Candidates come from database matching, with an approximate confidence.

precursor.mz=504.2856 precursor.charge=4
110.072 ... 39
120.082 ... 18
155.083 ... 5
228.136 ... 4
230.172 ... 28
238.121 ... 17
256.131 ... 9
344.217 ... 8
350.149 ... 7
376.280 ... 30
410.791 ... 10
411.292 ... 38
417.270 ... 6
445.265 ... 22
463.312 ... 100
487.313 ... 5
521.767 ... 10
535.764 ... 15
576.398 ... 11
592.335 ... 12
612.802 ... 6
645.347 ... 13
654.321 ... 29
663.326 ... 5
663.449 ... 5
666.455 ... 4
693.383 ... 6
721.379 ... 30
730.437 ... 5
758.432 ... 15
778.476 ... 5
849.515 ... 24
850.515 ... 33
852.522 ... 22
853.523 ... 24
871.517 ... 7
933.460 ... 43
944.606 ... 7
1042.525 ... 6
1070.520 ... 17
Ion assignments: 376.280 = y1 +K(+229.16) | 463.312 = y2 +S | 576.398 = y3 +I | 944.606 = y7 | 344.217 = b1 +(+229.16)-N | 445.265 = b2 +T | 592.335 = b3 +F | 721.379 = b4 +E | 933.460 = b6 +PD | 1070.520 = b7 +H | 535.764 = b7^2 | 612.802 = b9^2 +PG | 663.326 = b10^2 +T | 654.321 = b10-H2O^2 | 417.270 = a2 | 693.383 = a4 | 1042.525 = a7 | 155.083 = internal-PG | 238.121 = internal-PGT-H2O | 256.131 = internal-PGT | 350.149 = internal-PDH | 110.072 = Imm-H | 120.082 = Imm-F | 230.172 = intact tag
Proposed peptide: (+229.16)-NTFEPDHPGTLISK(+229.16) [0.99]
Modifications: a TMT 6/10/11-plex tag on the N-terminus and a TMT 6/10/11-plex tag on K14
Molecular formula: C85[13C]8H146N20[15N]2O27
Calculated monoisotopic mass: 2013.0937 Da
Error: +9.7 ppm
Intensity explained: 68%
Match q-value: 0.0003
From protein: aspartate kinase (Dhaf_3243, B8G1K9)
Position in protein: 294-307

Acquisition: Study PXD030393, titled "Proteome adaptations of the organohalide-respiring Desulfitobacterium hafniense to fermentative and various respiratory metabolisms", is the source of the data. Species of origin: Desulfitobacterium hafniense DCB-2. Recorded for this sample: strain: DCB-2; material: cells; extract: OFF-Gel peptide fraction; fraction: 05. Digest: trypsin. Instrument: Orbitrap Fusion Lumos (fragmentation by HCD).